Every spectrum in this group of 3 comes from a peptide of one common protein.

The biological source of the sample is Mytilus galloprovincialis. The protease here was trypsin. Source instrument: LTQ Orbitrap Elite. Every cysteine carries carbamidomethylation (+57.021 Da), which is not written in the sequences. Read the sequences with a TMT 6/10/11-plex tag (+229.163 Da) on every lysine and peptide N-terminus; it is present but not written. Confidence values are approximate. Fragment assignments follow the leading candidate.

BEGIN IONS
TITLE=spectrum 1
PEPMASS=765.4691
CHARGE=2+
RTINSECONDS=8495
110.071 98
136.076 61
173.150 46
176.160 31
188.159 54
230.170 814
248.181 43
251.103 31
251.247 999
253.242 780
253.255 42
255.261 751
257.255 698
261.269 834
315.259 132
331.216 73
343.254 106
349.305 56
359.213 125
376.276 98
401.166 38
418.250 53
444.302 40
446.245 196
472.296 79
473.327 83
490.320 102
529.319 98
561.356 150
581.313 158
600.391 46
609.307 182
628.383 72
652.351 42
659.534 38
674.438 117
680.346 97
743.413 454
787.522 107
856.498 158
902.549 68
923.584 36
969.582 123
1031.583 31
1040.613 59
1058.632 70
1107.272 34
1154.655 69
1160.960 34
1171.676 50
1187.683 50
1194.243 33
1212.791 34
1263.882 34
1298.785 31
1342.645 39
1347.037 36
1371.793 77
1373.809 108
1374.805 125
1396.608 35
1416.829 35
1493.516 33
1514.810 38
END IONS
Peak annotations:
230.170 cleaved tag
315.259 a_1
343.254 b_1
376.276 y_1
401.166 internal EGVD
444.302 a_2
472.296 b_2
490.320 y_2
529.319 b_3
561.356 y_3
600.391 a_4
628.383 b_4
674.438 y_4
743.413 b_5
787.522 y_5
856.498 b_6
902.549 y_6
969.582 b_7
1040.613 b_8
1058.632 y_8
1154.655 b_9
1187.683 y_9
Candidate peptides:
1. IEGVDIIANK, probability 99%

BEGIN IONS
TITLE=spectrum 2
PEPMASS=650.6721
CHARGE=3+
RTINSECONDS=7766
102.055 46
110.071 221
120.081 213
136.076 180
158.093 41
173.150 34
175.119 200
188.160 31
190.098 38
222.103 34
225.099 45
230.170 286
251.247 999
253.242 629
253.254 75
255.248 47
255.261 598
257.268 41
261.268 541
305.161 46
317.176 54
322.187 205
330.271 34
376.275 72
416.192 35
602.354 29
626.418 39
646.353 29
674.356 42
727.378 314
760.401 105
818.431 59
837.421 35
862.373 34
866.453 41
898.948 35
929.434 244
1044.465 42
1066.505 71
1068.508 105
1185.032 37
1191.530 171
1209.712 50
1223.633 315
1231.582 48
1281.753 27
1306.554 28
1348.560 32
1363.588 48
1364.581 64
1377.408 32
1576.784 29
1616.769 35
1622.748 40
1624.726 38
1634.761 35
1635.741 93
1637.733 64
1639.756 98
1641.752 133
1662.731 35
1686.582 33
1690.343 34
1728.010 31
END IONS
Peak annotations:
102.055 imm E
120.081 imm F
136.076 imm Y
158.093 y_1-NH3
175.119 y_1
230.170 cleaved tag
305.161 y_2-NH3
322.187 y_2
727.378 y_5
929.434 y_7
1044.465 y_8
1191.530 y_9
1223.633 b_7
1306.554 y_10
1363.588 y_11
1364.581 y_11 isotope
Candidate peptides:
1. KGDFDSDYLEFR, probability 99%

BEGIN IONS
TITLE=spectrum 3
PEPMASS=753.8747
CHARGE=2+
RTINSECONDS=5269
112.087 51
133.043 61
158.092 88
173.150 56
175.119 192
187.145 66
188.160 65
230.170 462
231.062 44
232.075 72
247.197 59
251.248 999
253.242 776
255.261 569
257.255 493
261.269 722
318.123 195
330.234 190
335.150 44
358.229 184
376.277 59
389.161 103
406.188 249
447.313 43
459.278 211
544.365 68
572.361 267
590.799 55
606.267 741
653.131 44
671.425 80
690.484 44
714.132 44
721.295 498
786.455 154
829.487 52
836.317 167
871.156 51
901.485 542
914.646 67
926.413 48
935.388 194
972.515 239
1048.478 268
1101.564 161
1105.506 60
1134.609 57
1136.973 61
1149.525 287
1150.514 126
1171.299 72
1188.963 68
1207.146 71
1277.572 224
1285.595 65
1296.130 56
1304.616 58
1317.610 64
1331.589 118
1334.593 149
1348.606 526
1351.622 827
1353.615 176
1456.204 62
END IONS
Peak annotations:
112.087 imm R-NH3
133.043 imm C(cam)
158.092 y_1-NH3
175.119 y_1
230.170 cleaved tag
318.123 y_2-NH3
330.234 a_1
335.150 y_2
358.229 b_1
389.161 y_3-NH3
406.188 y_3
459.278 b_2
544.365 a_3
572.361 b_3
606.267 y_5
671.425 b_4
721.295 y_6
786.455 b_5
836.317 y_7
901.485 b_6
935.388 y_8
972.515 b_7
1048.478 y_9
1101.564 b_8
1149.525 y_10
Candidate peptides:
1. QTLVDDAEACR, probability 99%

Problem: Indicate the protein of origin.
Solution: Dynein heavy chain, axonemal (MGAL_10B085544, A0A8B6FT09).